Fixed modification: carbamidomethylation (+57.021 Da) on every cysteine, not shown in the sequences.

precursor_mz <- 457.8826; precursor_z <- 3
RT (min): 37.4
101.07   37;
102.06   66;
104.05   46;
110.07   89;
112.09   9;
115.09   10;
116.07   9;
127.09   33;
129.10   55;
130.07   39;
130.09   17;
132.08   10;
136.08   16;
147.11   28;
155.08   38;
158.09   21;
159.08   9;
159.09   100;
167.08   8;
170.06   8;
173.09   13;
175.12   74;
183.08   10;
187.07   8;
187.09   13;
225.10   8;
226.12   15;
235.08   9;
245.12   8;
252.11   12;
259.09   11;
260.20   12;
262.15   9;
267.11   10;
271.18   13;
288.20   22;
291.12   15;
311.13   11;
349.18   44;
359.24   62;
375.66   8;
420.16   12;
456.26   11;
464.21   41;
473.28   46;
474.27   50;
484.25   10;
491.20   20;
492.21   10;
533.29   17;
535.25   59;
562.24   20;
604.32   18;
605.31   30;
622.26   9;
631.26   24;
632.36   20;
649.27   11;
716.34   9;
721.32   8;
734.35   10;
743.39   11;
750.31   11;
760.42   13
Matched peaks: 110.07 H immonium; 175.12 y1; 102.06 E immonium; 359.24 y3; 474.27 y4; 104.05 M immonium; 605.31 y5; 288.20 y2; 158.09 y1-NH3; 226.12 b2-NH3; 271.18 y2-NH3; 750.31 b6-NH3; 311.13 b5-NH3^2+; 456.26 y4-H2O; 734.35 y6; 716.34 y6-H2O; 112.09 R-NH3 immonium; 375.66 b6-NH3^2+
Match: KNHEEEMN[Deamidated]ALR (prob. 90%)
Mods: deamidation on N8 | Elemental formula: C55H90N18O21S | Monoisotopic mass: 1370.6249 Da | Share of listed intensity explained: 37% | Order not fixed by the main ion series: K1-E5

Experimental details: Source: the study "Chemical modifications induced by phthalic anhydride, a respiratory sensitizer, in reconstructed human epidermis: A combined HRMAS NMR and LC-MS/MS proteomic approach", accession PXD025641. This one is from Homo sapiens. Enzyme used for proteolysis: trypsin. Analysis was carried out on Q Exactive HF.